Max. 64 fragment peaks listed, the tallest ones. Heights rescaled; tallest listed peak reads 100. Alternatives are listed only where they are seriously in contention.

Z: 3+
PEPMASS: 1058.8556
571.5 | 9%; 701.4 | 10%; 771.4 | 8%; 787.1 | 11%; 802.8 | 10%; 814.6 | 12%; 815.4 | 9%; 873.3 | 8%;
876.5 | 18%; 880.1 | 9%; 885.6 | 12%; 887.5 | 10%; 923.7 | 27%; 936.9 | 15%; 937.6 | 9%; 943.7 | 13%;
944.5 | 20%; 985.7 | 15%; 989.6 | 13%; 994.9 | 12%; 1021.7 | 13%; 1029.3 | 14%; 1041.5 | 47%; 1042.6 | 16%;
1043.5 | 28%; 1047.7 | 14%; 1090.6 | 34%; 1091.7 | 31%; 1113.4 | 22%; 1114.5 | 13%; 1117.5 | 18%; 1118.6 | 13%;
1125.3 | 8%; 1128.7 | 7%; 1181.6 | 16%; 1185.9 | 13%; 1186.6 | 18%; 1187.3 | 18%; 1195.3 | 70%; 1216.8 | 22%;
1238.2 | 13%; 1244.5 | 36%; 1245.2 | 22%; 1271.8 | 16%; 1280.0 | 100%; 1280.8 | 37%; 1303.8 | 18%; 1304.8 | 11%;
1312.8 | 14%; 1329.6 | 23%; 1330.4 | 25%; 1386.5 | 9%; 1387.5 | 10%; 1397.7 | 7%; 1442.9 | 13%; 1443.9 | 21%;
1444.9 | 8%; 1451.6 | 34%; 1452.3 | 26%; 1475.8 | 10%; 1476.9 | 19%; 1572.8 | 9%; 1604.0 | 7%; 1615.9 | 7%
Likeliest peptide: LC[Carbamidomethyl]EDVAVYNHQIEKGDNVFEIVNEAIR
Reliability: very strong, 99%
PTMs: carbamidomethylation on C2
Molecular formula: C138H216N38O46S
Precursor error: -0.1 ppm
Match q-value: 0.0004
Protein: Pyruvate oxidase (poxB, A0A0H3KIX5)
Observed mass: 3173.545 Da
Order not fixed by the main ion series: L1-C2, E3-V5, V7-Y8, N9-Q11, I12-E13, G15-D16, N17-V18, V22-R27
Peak assignments:
m/z 701.4: y6
m/z 814.6: y7
m/z 943.7: y8
m/z 1090.6: y9
m/z 1303.8: y11
m/z 1475.8: y13
m/z 1604.0: y14
m/z 802.8: y14++
m/z 923.7: y16++
m/z 1113.4: y19++
m/z 1244.5: y21++
m/z 1280.0: y22++
m/z 1451.6: y25++
m/z 936.9: b16++
m/z 1329.6: b11 or y23++
m/z 1304.8: y11 isotope

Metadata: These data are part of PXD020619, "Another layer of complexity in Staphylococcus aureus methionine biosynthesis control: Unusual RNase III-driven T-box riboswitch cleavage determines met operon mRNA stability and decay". Species of origin: Staphylococcus aureus subsp. aureus str. Newman. The sample: strain: Newman; material: cells; medium: chemically defined medium without methionine; treatment: methionine addition after methionine deprivation; dose: 10 mM methionine. Protein cleavage by trypsin. MS2 resolution: low (0.5 m/z tolerance).